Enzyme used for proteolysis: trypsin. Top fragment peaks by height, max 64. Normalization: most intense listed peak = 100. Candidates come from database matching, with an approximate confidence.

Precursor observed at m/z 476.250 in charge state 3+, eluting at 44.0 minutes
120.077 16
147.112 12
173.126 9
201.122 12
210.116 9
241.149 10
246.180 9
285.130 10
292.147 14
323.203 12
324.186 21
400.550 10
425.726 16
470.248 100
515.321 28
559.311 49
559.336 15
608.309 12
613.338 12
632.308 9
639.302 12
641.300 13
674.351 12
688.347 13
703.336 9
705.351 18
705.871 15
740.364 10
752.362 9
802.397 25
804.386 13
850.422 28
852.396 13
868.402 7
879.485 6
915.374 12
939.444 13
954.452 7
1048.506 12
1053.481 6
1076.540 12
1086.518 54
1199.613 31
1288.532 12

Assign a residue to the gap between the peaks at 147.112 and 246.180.
Observed 99.068, residue mass 99.068, matched to valine (V).

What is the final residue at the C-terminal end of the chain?
It is lysine (K).

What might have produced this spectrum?
QVLFHQDPESVK
Match probability: 99%

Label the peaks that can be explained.
y1 147.112; y2 246.180; y5 559.311; y7 802.397; y8 939.444; y9 1086.518; y10 1199.613; b3-H2O 323.203; b3-NH3 324.186; b5-NH3 608.309; b7-H2O 850.422; b11-NH3++ 632.308; prec-H2O+++ 470.248